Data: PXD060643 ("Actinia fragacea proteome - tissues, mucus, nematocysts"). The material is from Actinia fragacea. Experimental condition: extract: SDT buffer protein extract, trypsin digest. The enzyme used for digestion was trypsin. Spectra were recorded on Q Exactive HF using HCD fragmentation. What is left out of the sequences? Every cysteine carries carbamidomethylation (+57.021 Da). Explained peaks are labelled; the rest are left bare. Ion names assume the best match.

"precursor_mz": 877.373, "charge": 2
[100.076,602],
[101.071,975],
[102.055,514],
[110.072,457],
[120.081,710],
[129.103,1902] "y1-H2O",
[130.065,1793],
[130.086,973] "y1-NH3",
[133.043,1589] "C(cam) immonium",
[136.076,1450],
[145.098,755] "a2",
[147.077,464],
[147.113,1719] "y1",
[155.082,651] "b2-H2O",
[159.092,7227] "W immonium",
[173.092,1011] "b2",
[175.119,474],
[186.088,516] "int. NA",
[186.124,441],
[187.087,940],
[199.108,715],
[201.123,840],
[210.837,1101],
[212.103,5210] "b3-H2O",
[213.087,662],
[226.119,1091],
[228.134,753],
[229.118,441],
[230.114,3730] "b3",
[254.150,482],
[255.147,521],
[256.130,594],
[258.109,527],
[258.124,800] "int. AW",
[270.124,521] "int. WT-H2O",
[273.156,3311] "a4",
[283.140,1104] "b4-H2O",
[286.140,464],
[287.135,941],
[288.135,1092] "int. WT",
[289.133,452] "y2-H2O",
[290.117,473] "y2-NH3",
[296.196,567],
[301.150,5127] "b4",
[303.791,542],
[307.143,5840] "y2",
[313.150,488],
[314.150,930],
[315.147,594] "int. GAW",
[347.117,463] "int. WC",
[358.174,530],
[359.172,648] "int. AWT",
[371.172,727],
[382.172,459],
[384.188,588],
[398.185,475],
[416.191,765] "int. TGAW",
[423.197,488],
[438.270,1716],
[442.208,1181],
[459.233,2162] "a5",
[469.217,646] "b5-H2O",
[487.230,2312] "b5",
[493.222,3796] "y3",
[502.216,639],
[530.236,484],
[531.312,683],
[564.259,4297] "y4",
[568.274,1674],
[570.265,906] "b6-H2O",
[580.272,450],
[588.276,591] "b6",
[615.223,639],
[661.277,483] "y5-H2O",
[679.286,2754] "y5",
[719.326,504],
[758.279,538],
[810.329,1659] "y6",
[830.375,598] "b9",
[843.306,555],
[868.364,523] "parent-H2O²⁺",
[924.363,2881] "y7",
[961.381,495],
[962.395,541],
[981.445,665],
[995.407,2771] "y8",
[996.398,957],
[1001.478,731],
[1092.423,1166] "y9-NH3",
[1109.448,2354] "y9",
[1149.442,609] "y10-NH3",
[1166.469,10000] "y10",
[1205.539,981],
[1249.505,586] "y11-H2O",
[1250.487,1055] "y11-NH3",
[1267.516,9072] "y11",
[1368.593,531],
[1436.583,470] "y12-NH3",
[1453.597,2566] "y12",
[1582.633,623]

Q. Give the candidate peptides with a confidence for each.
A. ATGAWTGNANMDAWCK
Confidence: near certain

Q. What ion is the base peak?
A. m/z 1166.469 is assigned as y10, that is, the last 10 residues (GNANMDAWCK), charge 1+.